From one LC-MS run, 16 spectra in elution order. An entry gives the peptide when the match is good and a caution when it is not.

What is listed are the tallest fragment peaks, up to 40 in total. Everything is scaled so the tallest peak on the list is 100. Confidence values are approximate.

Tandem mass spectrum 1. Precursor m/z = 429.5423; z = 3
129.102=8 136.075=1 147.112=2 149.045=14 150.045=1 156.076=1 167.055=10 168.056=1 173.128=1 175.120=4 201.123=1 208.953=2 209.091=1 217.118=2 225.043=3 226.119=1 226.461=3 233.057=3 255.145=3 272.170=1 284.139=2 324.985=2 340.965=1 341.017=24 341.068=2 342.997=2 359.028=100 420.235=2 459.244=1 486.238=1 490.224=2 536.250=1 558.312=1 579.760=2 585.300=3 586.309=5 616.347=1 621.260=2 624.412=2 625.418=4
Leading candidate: KSLAEHMDAER
Confidence: 0.90
Lower-ranked matches: none in contention
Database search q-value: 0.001
What each peak is: 175.120 y1 | 490.224 y4 | 536.250 y9++ | 579.760 y10++ | 621.260 y5

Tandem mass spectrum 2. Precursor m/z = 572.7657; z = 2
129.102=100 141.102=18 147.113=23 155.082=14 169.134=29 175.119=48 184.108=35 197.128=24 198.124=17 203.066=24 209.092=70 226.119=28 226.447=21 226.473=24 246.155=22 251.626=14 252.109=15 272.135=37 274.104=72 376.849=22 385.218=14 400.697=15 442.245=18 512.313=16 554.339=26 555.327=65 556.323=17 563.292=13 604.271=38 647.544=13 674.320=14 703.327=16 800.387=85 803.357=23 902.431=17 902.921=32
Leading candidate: SDAAPVGDADAR
Confidence: 0.99
Lower-ranked matches: none in contention
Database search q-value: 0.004
What each peak is: 175.119 y1 | 203.066 b2 | 246.155 y2 | 274.104 b3 | 400.697 y8++ | 604.271 y6 | 703.327 y7 | 800.387 y8

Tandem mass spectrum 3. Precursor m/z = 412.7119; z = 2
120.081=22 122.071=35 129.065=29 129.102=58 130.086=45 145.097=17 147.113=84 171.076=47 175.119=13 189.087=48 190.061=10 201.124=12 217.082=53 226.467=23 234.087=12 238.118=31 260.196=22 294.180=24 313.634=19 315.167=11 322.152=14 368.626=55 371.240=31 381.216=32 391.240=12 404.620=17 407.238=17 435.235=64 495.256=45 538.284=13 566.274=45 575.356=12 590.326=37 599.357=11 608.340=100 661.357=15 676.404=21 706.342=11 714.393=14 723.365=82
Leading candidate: TDLNSFK
Confidence: 0.99
Lower-ranked matches: none in contention
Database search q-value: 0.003
What each peak is: 120.081 Imm-F | 129.102 y1-H2O | 130.086 y1-NH3 | 147.113 y1 | 189.087 a2 | 217.082 b2 | 294.180 y2 | 315.167 internal LNS | 381.216 y3 | 495.256 y4 | 590.326 y5-H2O | 608.340 y5 | 706.342 y6-NH3 | 723.365 y6

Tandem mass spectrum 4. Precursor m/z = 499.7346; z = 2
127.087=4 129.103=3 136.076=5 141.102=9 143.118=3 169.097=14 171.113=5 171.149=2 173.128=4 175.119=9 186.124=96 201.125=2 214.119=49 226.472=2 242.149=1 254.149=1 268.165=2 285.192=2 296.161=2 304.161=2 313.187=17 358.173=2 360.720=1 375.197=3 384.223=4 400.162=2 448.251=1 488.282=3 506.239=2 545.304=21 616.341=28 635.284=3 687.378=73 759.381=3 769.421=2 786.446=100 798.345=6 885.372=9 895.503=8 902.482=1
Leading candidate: ISYEEAMR
Confidence: 0.90
Lower-ranked matches: none in contention
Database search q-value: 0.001
What each peak is: 136.076 Imm-Y | 173.128 a2 | 175.119 y1 | 201.125 b2 | 506.239 y4 | 635.284 y5 | 798.345 y6 | 885.372 y7

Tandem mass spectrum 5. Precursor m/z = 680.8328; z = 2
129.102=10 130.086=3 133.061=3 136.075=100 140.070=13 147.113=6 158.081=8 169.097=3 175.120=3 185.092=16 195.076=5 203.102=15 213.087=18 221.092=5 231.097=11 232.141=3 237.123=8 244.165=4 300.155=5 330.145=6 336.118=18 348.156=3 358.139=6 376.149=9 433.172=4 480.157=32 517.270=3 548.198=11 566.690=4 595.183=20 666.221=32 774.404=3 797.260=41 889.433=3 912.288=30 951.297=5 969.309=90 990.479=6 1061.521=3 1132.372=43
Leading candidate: ADLATDTGVAVDGR
Confidence: 0.90
Lower-ranked matches: none in contention
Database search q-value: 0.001
What each peak is: 175.120 y1 | 232.141 y2 | 300.155 b3 | 330.145 y3-NH3 | 517.270 y5 | 774.404 y8 | 889.433 y9 | 990.479 y10 | 1061.521 y11

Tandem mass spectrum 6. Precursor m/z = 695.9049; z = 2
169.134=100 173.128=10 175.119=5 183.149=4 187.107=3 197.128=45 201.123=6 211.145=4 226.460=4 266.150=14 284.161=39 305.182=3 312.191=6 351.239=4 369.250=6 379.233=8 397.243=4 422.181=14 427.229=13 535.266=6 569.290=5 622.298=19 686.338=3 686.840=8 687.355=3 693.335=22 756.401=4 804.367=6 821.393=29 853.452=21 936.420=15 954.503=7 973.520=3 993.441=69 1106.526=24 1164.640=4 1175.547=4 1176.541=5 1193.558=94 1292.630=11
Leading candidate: LLPLTPPGQTPTR
Confidence: 0.90
Lower-ranked matches: none in contention
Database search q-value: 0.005
What each peak is: 175.119 y1 | 427.229 y8++ | 756.401 y7 | 853.452 y8 | 954.503 y9 | 1164.640 y11

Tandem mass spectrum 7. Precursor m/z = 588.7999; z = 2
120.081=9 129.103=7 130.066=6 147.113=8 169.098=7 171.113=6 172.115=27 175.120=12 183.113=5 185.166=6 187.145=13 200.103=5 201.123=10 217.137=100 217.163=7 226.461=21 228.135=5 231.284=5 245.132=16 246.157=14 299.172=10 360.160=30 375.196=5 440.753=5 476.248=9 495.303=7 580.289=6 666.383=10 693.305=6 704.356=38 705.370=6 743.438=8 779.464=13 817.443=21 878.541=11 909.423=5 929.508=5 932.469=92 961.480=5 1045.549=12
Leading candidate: MIDIDLTEAR
Confidence: 0.99
Lower-ranked matches: none in contention
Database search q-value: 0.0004
What each peak is: 175.120 y1 | 217.137 a2 | 245.132 b2 | 246.157 y2 | 360.160 b3 | 375.196 y3 | 476.248 y4 | 580.289 p-NH3++ | 704.356 y6 | 817.443 y7 | 932.469 y8 | 1045.549 y9

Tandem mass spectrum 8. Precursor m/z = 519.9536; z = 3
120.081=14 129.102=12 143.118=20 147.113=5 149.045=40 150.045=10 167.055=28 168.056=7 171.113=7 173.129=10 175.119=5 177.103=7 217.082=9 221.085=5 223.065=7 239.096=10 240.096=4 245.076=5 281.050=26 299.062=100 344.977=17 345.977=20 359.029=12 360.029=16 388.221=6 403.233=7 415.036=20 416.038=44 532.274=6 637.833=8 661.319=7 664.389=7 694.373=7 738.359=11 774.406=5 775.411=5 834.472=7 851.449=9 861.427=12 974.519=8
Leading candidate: GLIGDKLSLEELDR
Confidence: 0.99
Lower-ranked matches: none in contention
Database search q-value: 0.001
What each peak is: 143.118 a2 | 171.113 b2 | 175.119 y1 | 403.233 y3 | 532.274 y4 | 637.833 y11++ | 661.319 y5 | 694.373 y12++ | 774.406 y6 | 861.427 y7 | 974.519 y8

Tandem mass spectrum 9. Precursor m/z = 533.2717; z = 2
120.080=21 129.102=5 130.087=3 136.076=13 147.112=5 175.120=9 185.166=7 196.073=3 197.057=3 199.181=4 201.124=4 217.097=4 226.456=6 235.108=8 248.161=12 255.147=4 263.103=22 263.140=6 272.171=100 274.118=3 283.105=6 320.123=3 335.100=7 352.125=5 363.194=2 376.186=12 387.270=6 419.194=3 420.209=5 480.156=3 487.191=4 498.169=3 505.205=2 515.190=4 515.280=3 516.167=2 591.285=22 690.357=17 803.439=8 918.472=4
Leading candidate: FDIVGFDPR
Confidence: 0.80
Lower-ranked matches: FDLVGFDPR (confidence 0.20)
What each peak is (top candidate): 120.080 Imm-F | 175.120 y1 | 235.108 a2 | 255.147 y2-NH3 | 263.103 b2 | 272.171 y2 | 320.123 internal GFD | 376.186 b3 | 419.194 internal VGFD | 591.285 y5 | 690.357 y6 | 803.439 y7 | 918.472 y8

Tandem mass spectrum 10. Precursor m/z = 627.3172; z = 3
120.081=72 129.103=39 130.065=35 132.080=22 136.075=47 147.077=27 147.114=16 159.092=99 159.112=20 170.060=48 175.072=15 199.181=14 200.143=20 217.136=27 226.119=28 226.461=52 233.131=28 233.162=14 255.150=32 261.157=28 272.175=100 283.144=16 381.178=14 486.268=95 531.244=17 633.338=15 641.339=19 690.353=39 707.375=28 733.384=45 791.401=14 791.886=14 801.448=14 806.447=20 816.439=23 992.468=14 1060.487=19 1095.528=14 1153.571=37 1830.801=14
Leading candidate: WLDPSHGGINLGFPQNK
Confidence: 0.90
Lower-ranked matches: none in contention
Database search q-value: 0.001
What each peak is: 120.081 Imm-F | 129.103 y1-H2O | 147.114 y1 | 159.092 Imm-W | 226.119 internal PQ | 261.157 y2 | 272.175 a2 | 486.268 y4 | 633.338 y5 | 641.339 y12++ | 690.353 y6 | 733.384 y14++ | 1060.487 b10-NH3

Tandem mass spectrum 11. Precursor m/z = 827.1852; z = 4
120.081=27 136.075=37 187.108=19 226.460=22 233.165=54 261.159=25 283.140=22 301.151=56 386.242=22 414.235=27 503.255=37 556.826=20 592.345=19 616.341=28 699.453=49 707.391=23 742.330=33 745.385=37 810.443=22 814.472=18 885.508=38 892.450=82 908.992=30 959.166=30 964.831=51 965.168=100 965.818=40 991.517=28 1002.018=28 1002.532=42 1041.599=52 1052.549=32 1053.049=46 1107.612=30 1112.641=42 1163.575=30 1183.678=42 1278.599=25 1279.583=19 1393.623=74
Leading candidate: VSNLPAGHGLNAATGEYEDLLAAGVADPVKVTR
Confidence: 0.90
Lower-ranked matches: none in contention
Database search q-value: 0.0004
What each peak is: 136.075 Imm-Y | 187.108 b2 | 283.140 b3-H2O | 301.151 b3 | 386.242 a4 | 414.235 b4 | 556.826 y11++ | 592.345 y12++ | 699.453 y6 | 745.385 b16++ | 814.472 y7 | 885.508 y8 | 908.992 y17++ | 964.831 y29+++ | 965.168 y29+++ 13C | 1002.018 y19++ | 1002.532 y30+++ | 1041.599 y10 | 1052.549 y20++ | 1053.049 y20++ 13C | 1112.641 y11 | 1183.678 y12

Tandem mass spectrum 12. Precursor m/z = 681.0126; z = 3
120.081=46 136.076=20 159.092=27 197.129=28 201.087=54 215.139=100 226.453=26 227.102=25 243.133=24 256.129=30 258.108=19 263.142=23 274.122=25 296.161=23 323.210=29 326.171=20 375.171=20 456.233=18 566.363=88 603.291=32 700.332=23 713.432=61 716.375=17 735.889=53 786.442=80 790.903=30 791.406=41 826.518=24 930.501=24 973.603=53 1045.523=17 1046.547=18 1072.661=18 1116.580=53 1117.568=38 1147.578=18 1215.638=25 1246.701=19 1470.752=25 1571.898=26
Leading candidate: EIAEQPSAVADTLLGHFDK
Confidence: 0.90
Lower-ranked matches: none in contention
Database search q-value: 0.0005
What each peak is: 120.081 Imm-F | 215.139 a2 | 243.133 b2 | 256.129 internal PSA | 296.161 b3-H2O | 603.291 y5 | 716.375 y6 | 735.889 y14++ | 790.903 y15-H2O++ | 791.406 y15-NH3++ | 930.501 y8 | 1045.523 y9 | 1116.580 y10 | 1215.638 y11 | 1470.752 y14

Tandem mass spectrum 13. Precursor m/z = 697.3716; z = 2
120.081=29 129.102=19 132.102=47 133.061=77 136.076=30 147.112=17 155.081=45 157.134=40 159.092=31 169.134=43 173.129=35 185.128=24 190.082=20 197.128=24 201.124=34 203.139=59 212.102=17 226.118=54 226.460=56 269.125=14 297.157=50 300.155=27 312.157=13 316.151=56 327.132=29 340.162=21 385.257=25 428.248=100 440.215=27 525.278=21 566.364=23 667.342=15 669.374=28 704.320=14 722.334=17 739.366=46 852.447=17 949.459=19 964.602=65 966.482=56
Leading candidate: ALDPDNILNPGAAI
Confidence: 0.99
Lower-ranked matches: none in contention
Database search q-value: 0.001
What each peak is: 132.102 y1 | 157.134 a2 | 185.128 b2 | 203.139 y2 | 226.118 internal PGA | 269.125 internal NPG | 297.157 internal PGAA | 300.155 b3 | 327.132 internal PDN | 340.162 internal NPGA | 428.248 y5 | 440.215 internal PDNI | 667.342 internal PDNILN | 722.334 b7-NH3 | 739.366 b7 | 852.447 b8 | 949.459 b9-NH3 | 966.482 b9

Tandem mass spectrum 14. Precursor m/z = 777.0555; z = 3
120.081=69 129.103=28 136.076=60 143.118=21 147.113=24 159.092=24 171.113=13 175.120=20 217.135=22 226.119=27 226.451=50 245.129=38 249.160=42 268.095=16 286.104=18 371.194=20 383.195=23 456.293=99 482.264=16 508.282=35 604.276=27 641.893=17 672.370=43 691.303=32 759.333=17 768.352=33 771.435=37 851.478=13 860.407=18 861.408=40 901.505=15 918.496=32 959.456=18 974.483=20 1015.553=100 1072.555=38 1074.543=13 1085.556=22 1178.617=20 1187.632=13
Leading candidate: LYSWAEASSFATPFVTDPALR
Confidence: 0.90
Lower-ranked matches: none in contention
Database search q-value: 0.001
What each peak is: 120.081 Imm-F | 136.076 Imm-Y | 159.092 Imm-W | 175.120 y1 | 217.135 internal PF-CO | 245.129 internal PF | 249.160 a2 | 456.293 y4 | 508.282 y9++ | 672.370 y6 | 771.435 y7 | 918.496 y8 | 974.483 y18-H2O++ | 1015.553 y9 | 1187.632 y11

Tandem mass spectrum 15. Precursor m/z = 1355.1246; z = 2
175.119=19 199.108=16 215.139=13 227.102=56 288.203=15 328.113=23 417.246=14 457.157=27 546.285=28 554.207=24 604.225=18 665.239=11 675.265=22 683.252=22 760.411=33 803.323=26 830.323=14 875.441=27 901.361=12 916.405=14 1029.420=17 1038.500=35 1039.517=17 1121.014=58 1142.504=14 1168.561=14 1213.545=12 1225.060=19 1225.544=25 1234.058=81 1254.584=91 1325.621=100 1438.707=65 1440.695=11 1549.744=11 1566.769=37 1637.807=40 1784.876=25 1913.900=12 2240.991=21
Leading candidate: ELPEPDDEFAQLASEYDTIEELR
Confidence: 0.99
Lower-ranked matches: none in contention
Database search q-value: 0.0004
What each peak is: 175.119 y1 | 199.108 internal PE-CO | 215.139 a2 | 227.102 internal PE | 288.203 y2 | 328.113 internal PDD | 417.246 y3 | 457.157 internal EPDD | 546.285 y4 | 554.207 internal PEPDD | 604.225 internal PDDEF | 675.265 internal PDDEFA | 683.252 internal PEPDDE | 760.411 y6 | 875.441 y7 | 1038.500 y8 | 1121.014 y19++ | 1225.060 y21-H2O++ | 1225.544 y21-NH3++ | 1234.058 y21++ | 1254.584 y10 | 1325.621 y11 | 1438.707 y12 | 1549.744 y13-NH3 | 1566.769 y13 | 1637.807 y14 | 1784.876 y15 | 1913.900 y16 | 2240.991 y19

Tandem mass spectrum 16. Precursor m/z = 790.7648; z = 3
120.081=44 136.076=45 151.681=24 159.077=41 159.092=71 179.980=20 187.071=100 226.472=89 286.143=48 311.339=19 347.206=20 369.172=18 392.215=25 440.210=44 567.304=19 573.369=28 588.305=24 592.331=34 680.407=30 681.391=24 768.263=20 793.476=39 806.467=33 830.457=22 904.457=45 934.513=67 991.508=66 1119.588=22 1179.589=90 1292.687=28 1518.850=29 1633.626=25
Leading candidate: DAVPSAPTILLLSTSDTDLITAR
Confidence: 0.90
Lower-ranked matches: none in contention
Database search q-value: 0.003
What each peak is: 159.077 a2 | 187.071 b2 | 286.143 b3 | 347.206 y3 | 573.369 y5 | 904.457 y8 | 991.508 y9 | 1179.589 y11 | 1292.687 y12 | 1518.850 y14

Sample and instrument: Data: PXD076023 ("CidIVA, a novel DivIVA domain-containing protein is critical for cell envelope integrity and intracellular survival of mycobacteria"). Recorded for this sample: organism: Mycobacterium smegmatis; material: cell lysate immunoprecipitate; treatment: anti-FLAG pull-down; time: 12 h growth. Protease for the digest: trypsin. The measurements used orbitrap as the mass spectrometer and HCD for fragmentation.